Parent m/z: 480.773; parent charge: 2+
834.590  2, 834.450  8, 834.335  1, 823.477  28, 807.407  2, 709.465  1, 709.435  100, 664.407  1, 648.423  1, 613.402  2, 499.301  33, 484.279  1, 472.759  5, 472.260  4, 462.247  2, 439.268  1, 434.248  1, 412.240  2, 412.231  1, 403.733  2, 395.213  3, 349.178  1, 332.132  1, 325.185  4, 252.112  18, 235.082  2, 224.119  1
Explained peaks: 709.435 y7; 499.301 y5; 823.477 y8; 252.112 b2; 325.185 internal NPI; 472.260 p-NH3^2; 403.733 y8-NH3^2; 235.082 b2-NH3; 412.240 y8^2; 462.247 b4; 434.248 a4; 332.132 b3-NH3
Call: HNPIPGGLR
Conf.: 70%
Next best: something else 30%
Measured neutral mass: 959.531 Da

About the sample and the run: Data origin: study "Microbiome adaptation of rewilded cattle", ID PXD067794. The origin of the sample is Bos taurus. Conditions of this sample: material: feces; setting: rewilded free-ranging herd, forest and coastal foraging; extract: microbial cell protein, in-gel tryptic digest. The protease here was trypsin. Instrument for these spectra: timsTOF Pro.